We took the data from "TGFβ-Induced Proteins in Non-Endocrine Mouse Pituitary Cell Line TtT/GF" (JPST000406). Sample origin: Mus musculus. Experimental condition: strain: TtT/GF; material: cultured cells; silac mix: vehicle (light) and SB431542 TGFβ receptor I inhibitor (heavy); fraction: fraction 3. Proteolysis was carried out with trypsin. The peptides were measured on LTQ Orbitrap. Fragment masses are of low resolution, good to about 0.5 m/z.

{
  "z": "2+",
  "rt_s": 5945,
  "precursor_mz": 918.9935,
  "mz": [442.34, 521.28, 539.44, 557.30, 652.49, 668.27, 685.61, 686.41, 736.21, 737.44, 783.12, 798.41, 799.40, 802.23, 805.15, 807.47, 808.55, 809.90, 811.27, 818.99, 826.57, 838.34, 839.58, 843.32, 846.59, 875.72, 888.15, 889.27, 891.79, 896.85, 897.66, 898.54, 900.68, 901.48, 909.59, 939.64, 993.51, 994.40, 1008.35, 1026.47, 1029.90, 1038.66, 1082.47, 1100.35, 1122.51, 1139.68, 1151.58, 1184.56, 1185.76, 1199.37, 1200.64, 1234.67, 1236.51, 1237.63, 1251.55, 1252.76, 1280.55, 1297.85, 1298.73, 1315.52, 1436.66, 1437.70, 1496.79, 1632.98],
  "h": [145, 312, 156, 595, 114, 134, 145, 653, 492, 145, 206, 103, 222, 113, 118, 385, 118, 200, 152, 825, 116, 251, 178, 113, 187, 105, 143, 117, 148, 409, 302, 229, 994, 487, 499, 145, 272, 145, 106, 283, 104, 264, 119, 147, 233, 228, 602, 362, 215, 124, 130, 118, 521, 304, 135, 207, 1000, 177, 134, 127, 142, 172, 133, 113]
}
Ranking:
1. VTPSTVLLQVLEDTC[+57.0215]R[+6.0201] (prob. 99%)
PTMs: carbamidomethylation on C15 and a heavy SILAC label on R16 | Calculated mass: 1835.9758 Da | Intensity explained: 38% | Backbone bonds with an ion: 10 of 15 | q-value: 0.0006 | Taxon: Mus musculus | Observed mass: 1835.972 Da
Marked peaks: 442.34: y3, 557.30: y4, 686.41: y5, 799.40: y6, 1026.47: y8, 1139.68: y9, 1252.76: y10, 818.99: y14²⁺, 939.64: b9, 1038.66: b10, 1151.58: b11, 1280.55: b12, 1496.79: b14, 668.27: y5-H2O, 1122.51: y9-NH3, 1234.67: y10-H2O, 909.59: parent-H2O²⁺